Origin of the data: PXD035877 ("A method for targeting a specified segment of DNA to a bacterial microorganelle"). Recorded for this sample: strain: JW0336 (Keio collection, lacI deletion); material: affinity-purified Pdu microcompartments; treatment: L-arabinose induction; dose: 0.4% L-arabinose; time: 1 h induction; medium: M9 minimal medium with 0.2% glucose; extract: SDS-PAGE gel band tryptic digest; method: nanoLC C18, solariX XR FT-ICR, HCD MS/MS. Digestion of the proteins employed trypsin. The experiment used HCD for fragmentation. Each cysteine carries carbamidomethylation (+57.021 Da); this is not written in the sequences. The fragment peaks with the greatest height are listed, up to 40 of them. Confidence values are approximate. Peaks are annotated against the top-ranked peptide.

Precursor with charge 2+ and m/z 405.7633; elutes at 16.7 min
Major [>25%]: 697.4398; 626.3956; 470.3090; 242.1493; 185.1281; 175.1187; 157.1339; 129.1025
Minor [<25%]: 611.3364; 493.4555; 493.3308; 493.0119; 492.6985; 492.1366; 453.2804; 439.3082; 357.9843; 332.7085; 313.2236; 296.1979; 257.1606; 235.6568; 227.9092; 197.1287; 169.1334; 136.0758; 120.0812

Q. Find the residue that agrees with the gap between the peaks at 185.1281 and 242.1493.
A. Subtraction gives 57.0212, which matches the residue mass of glycine (G) (57.0215).

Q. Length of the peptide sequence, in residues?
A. The peptide has 8 residues.

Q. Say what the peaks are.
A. y1 = 175.12, y4 = 470.31, y4++ = 235.66, y6 = 626.40, y7 = 697.44, b2 = 185.13, b3 = 242.15, y2-NH3 = 257.16, y4-NH3 = 453.28, a2 = 157.13, int. VP-CO = 169.13, int. VP = 197.13, int. VPV = 296.20

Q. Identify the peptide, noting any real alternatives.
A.
  LAGVPVVR, 0.99

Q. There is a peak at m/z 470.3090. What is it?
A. The m/z 470.3090 peak is y4, meaning the last 4 residues (PVVR), charge 1+.